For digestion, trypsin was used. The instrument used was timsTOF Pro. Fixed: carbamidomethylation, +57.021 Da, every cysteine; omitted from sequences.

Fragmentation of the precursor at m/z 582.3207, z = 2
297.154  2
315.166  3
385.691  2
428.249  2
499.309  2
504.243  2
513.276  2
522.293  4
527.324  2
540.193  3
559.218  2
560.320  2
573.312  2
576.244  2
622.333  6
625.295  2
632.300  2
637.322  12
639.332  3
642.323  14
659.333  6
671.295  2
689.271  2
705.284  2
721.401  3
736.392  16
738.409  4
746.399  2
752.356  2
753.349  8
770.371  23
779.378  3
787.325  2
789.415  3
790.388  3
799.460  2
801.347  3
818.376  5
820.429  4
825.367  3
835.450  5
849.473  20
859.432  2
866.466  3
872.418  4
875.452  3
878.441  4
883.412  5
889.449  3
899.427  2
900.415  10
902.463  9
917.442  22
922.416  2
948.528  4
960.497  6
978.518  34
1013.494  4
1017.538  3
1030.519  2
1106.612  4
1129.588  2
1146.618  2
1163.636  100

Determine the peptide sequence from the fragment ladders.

Given a precursor m/z of 582.3207 and a charge of 2+, the neutral mass equals 1162.627 Da.

y series, read from the C-terminus, starting from water plus a proton (19.018):
y? 522.293: +503.275 = a stretch that the mass alone does not identify
y? 637.322: +115.029 = D
y? 736.392: +99.070 = V
y? 849.473: +113.081 = L/I
y? 978.518: +129.045 = E
y? 1106.612: +128.094 = K
Remaining mass between the last y ion and MH+: 57.02 = G

b series | from N-terminus | start H+ (1.007):
b? 315.166: +314.159 = a gap (could be K + W, in either order)
b? 428.249: +113.083 = L/I
b? 527.324: +99.075 = V
b? 789.415: +262.091 = a gap (could be D + F, or M + M, in either order)
b? 1017.538: +228.123 = a gap (could be D + L/I, or E + V, in either order)
Difference between MH+ less water and the last b ion: 128.09 = K

Given the precursor mass, the b ion at 789.415 and the y ion at 522.293 break bonds that are 147.07 apart: F

Putting the steps together: GKELVDF<228.123>K. This is not a full sequence. L = Leu or Ile.

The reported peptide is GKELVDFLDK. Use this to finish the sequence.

- LD: calculated 228.111, observed 228.123
Calculated mass 1162.623 Da; observed 1162.627 Da.

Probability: 99%
Ions assigned:
- 297.154: b3-H2O
- 315.166: b3
- 428.249: b4
- 522.293: y4
- 527.324: b5
- 573.312: precursor-H2O++
- 637.322: y5
- 736.392: y6
- 789.415: b7
- 849.473: y7
- 960.497: y8-H2O
- 978.518: y8
- 1017.538: b9
- 1106.612: y9
- 1163.636: precursor